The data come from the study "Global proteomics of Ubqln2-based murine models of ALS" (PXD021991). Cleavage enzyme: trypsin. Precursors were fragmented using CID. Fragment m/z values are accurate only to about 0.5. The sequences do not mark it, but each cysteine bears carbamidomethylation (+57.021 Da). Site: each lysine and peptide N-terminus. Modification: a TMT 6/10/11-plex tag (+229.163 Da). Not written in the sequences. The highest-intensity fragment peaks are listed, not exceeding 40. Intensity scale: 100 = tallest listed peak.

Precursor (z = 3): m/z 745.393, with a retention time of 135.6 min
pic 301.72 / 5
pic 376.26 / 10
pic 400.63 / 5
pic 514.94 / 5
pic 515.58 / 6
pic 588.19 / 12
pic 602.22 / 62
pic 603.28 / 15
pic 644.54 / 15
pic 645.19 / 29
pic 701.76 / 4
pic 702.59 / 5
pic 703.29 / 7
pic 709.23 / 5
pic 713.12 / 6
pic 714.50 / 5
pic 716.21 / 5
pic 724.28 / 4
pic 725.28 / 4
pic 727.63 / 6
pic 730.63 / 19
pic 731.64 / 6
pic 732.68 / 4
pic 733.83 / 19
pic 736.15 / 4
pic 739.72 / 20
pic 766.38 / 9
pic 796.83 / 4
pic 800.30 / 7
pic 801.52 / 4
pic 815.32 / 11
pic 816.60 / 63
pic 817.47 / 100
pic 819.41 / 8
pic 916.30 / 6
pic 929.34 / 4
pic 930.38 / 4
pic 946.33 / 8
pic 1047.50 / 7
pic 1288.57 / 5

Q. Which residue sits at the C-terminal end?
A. The residue is lysine (K).

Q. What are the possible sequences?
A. DLEEVTMQLQDTPEK
Certainty: confident
Alternatives: none close

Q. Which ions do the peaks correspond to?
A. 816.60: b12^2, 602.22: y3, 645.19: b9^2, 739.72: parent-H2O^3, 603.28: y3 isotope, 588.19: b8^2, 815.32: b5, 376.26: y1, 766.38: b11^2, 946.33: y6, 703.29: y4, 800.30: y5-H2O, 1047.50: b7, 916.30: b6, 1288.57: b9, 301.72: y3^2, 716.21: b4, 929.34: y6-NH3